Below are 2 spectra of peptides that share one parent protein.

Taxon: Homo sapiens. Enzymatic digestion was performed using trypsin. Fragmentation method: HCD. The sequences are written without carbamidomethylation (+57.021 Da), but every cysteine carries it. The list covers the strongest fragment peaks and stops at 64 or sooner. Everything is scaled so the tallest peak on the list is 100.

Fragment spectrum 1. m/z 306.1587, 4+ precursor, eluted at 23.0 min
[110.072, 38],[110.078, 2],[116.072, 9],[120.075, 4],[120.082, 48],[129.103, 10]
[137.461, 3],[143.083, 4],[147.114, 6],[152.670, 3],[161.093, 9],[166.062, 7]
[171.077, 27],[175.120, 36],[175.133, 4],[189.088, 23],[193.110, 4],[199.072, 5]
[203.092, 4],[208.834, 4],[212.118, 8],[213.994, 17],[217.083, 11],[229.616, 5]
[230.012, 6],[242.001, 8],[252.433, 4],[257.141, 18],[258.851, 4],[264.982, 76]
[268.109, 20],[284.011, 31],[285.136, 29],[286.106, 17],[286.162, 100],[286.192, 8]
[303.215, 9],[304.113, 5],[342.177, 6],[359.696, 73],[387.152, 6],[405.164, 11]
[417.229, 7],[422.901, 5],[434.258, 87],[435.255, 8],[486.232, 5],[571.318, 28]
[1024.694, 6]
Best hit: STDTVFHMKR
Probability: 0.99
Lower-ranked matches: nothing close
Identified fragments: imm(H) at 110.07, imm(F) at 120.08, a2 at 161.09, b2-H2O at 171.08, y1 at 175.12, b2 at 189.09, TD-H2O internal at 199.07, TD internal at 217.08, FH-CO internal at 257.14, FH internal at 285.14, b3-H2O at 286.11, y4^2 at 286.16, y2-NH3 at 286.19, y2 at 303.22, b3 at 304.11, y5^2 at 359.70, b4-H2O at 387.15, b4 at 405.16, y3-NH3 at 417.23, y3 at 434.26, y4 at 571.32

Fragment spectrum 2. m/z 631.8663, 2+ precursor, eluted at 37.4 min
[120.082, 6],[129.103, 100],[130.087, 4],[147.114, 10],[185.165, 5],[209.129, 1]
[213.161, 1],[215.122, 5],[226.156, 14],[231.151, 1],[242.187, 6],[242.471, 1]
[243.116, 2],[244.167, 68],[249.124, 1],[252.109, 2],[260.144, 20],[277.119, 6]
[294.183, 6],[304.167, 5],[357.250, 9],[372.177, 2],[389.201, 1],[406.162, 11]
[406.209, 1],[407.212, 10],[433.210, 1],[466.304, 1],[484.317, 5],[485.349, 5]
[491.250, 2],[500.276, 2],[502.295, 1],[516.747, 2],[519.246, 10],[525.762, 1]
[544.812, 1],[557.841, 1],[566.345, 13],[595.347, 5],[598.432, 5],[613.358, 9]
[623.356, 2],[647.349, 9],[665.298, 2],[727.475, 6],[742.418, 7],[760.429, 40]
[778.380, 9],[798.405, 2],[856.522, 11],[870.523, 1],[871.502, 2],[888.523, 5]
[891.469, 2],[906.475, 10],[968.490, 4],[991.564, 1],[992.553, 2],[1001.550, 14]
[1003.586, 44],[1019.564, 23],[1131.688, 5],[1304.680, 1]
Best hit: MKFEELKIPK
Probability: 0.99
Lower-ranked matches: nothing close
Identified fragments: imm(F) at 120.08, y1-H2O at 129.10, y1-NH3 at 130.09, y1 at 147.11, y2-H2O at 226.16, LK internal at 242.19, b2-NH3 at 243.12, y2 at 244.17, FE-CO internal at 249.12, b2 at 260.14, FE internal at 277.12, y3 at 357.25, EEL internal at 372.18, b3-H2O at 389.20, FEE internal at 406.16, b3 at 407.21, ELKI internal at 484.32, y4 at 485.35, EELK internal at 500.28, y8^2 at 502.30, FEEL internal at 519.25, y9^2 at 566.35, y5 at 598.43, precursor-NH3^2 at 623.36, b5 at 665.30, y6 at 727.48, b6 at 778.38, y7 at 856.52, b7 at 906.48, a8 at 991.56, b8-H2O at 1001.55, y8 at 1003.59, b8 at 1019.56, y9 at 1131.69

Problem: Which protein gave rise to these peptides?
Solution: Ubiquitin domain-containing protein 2 (UBTD2, Q8WUN7).

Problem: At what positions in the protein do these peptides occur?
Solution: STDTVFHMKR (170-179), MKFEELKIPK (205-214).

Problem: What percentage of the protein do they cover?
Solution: That is 20 of 234 residues, so 9%.